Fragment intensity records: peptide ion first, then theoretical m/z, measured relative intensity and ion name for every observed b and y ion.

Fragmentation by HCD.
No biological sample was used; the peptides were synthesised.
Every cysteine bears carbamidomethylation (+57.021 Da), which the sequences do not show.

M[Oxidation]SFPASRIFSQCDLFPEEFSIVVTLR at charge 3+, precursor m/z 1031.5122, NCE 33
175.119  61 <y(1)>
235.075  231 <b(2)>
288.203  18 <y(2)>
382.143  305 <b(3)>
389.251  61 <y(3)>
488.319  73 <y(4)>
587.388  124 <y(5)>
645.359  145 <y(11)++>
700.472  55 <y(6)>
714.824  19 <b(12)++>
718.893  43 <y(12)++>
772.337  66 <b(13)++>
787.504  141 <y(7)>
906.450  46 <b(8)>
934.572  182 <y(8)>
1053.519  99 <b(9)>
1063.615  177 <y(9)>
1140.551  35 <b(10)>
1192.657  104 <y(10)>
1268.609  37 <b(11)>
1289.710  1000 <y(11)>
1356.197  137 <y(23)++>
1436.778  169 <y(12)>
1543.667  52 <b(13)>
1549.862  23 <y(13)>
1803.819  60 <b(15)>

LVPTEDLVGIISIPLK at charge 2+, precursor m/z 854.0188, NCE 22
147.113  8 <y(1)>
213.160  57 <b(2)>
260.197  4 <y(2)>
357.250  131 <y(3)>
470.334  25 <y(4)>
540.303  7 <b(5)>
557.366  35 <y(5)>
655.330  39 <b(6)>
670.450  43 <y(6)>
747.943  1000 <y(14)++>
768.414  16 <b(7)>
783.534  9 <y(7)>
797.477  10 <y(15)++>
840.555  87 <y(8)>
867.482  28 <b(8)>
924.504  8 <b(9)>
939.624  35 <y(9)>
1037.588  14 <b(10)>
1052.708  10 <y(10)>
1150.672  13 <b(11)>
1167.735  14 <y(11)>
1237.704  11 <b(12)>
1296.777  9 <y(12)>
1350.788  13 <b(13)>
1397.825  9 <y(13)>
1494.878  53 <y(14)>

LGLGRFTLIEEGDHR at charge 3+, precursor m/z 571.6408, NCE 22
156.593  74 <y(2)++>
171.113  276 <b(2)>
175.119  180 <y(1)>
242.617  79 <y(4)++>
307.138  99 <y(5)++>
312.178  444 <y(2)>
371.659  239 <y(6)++>
427.205  55 <y(3)>
428.201  386 <y(7)++>
429.763  316 <b(8)++>
484.226  551 <y(4)>
484.743  72 <y(8)++>
486.305  160 <b(9)++>
535.267  67 <y(9)++>
550.827  282 <b(10)++>
613.269  577 <y(5)>
615.348  193 <b(11)++>
701.372  239 <b(13)++>
715.363  265 <y(12)++>
742.311  1000 <y(6)>
745.436  216 <b(7)>
769.902  88 <b(14)++>
771.905  276 <y(13)++>
800.416  495 <y(14)++>
855.396  212 <y(7)>
858.520  681 <b(8)>
971.604  253 <b(9)>
1100.646  51 <b(10)>

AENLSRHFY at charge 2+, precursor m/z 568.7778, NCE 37
182.081  223 <y(1)>
201.087  815 <b(2)>
315.130  414 <b(3)>
329.150  288 <y(2)>
336.177  28 <b(6)++>
404.707  115 <b(7)++>
411.716  49 <y(6)++>
428.214  43 <b(4)>
466.208  250 <y(3)>
468.738  99 <y(7)++>
478.241  29 <b(8)++>
515.246  26 <b(5)>
533.259  59 <y(8)++>
622.310  161 <y(4)>
671.347  715 <b(6)>
709.342  1000 <y(5)>
808.406  442 <b(7)>
822.426  484 <y(6)>
936.469  779 <y(7)>
955.474  10 <b(8)>
1065.511  67 <y(8)>

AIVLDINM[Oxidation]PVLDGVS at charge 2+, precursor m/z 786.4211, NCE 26
106.050  40 <y(1)>
185.128  460 <b(2)>
205.118  151 <y(2)>
262.140  74 <y(3)>
284.197  824 <b(3)>
377.167  94 <y(4)>
397.281  278 <b(4)>
490.251  191 <y(5)>
512.308  423 <b(5)>
625.392  396 <b(6)>
686.372  487 <y(7)>
739.435  182 <b(7)>
833.407  68 <y(8)>
886.470  1000 <b(8)>
947.450  96 <y(9)>
983.523  38 <b(9)>
1060.534  34 <y(10)>
1082.591  688 <b(10)>
1175.561  42 <y(11)>
1195.676  192 <b(11)>
1288.645  37 <y(12)>
1310.702  127 <b(12)>
1367.724  690 <b(13)>